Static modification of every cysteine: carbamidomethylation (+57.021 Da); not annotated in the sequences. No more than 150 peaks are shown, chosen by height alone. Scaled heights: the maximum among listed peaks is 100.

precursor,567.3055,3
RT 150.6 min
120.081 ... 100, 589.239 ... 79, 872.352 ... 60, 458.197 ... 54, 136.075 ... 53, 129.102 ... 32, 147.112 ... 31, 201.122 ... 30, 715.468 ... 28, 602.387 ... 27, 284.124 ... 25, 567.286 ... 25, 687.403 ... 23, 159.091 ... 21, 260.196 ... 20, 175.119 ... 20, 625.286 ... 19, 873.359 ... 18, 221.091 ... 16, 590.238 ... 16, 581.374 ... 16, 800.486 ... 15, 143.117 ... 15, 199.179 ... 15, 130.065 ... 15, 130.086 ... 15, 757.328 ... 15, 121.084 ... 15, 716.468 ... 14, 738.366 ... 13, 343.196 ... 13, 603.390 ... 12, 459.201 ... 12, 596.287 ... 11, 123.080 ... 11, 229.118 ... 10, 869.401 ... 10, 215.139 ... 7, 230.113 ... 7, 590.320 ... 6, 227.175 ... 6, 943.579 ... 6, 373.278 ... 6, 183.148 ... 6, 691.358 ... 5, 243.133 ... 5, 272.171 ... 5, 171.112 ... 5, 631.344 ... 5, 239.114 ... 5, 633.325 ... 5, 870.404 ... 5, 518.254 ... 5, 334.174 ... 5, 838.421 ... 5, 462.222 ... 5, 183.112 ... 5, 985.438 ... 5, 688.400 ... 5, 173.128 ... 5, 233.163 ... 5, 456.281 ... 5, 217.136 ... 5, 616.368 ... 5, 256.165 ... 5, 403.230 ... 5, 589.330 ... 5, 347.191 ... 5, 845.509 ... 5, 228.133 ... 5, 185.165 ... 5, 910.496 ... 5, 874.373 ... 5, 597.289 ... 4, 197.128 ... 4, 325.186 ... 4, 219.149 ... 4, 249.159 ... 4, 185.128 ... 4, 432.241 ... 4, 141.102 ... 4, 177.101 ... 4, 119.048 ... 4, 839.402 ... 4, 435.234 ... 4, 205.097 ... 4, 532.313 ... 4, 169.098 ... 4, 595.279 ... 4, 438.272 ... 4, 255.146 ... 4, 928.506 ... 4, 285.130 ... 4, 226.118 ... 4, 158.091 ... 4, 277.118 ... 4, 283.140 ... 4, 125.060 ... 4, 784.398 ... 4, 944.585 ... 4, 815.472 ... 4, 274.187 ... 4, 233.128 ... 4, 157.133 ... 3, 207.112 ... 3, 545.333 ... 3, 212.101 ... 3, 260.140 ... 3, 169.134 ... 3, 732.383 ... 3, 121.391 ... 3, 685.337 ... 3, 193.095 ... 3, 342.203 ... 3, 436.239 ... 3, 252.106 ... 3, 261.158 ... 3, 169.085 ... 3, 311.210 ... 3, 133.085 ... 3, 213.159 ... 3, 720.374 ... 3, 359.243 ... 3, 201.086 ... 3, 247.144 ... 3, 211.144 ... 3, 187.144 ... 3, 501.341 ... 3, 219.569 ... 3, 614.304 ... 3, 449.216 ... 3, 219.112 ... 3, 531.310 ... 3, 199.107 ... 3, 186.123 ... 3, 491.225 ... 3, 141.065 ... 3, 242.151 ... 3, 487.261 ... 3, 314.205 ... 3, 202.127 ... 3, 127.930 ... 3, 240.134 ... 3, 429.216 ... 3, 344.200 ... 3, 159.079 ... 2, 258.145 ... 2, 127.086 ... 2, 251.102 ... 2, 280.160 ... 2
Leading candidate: RGEDMPADILTQILK [99%]
Chemical formula: C73H126N20O24S; Calculated monoisotopic mass: 1698.8975 Da; Precursor error: -1.6 ppm; Share of listed intensity explained: 39%; Cleavages seen: 10 of 14; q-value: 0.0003; Measured neutral mass: 1698.895 Da; Stretches of unproven order: R1-D4, P6-A7
What each peak is: 589.24 -> b5, 872.35 -> b8, 458.20 -> b4, 129.10 -> y1-H2O, 147.11 -> y1, 715.47 -> y6, 602.39 -> y5, 284.12 -> internal PAD, 260.20 -> y2, 873.36 -> b8 iso1, 221.09 -> b4-NH3 2+, 590.24 -> b5 iso1, 130.09 -> y1-NH3, 757.33 -> b7, 716.47 -> y6 iso1, 343.20 -> internal LTQ, 603.39 -> y5 iso1, 459.20 -> b4 iso1, 943.58 -> y8, 373.28 -> y3, 985.44 -> b9, 456.28 -> internal ILTQ, 325.19 -> internal LTQ-H2O, 285.13 -> internal PAD iso1, 944.59 -> y8 iso1, 342.20 -> internal DIL, 187.14 -> y3 2+, 501.34 -> y4, 344.20 -> internal LTQ iso1

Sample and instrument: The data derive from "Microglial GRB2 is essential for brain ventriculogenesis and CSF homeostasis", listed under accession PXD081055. The sample comes from Mus musculus. Sample details: material: whole brain; genotype: wild type (Grb2 fl/fl control). enzyme=trypsin. The fragmentation method was HCD, and the measurements were made on Q Exactive Plus.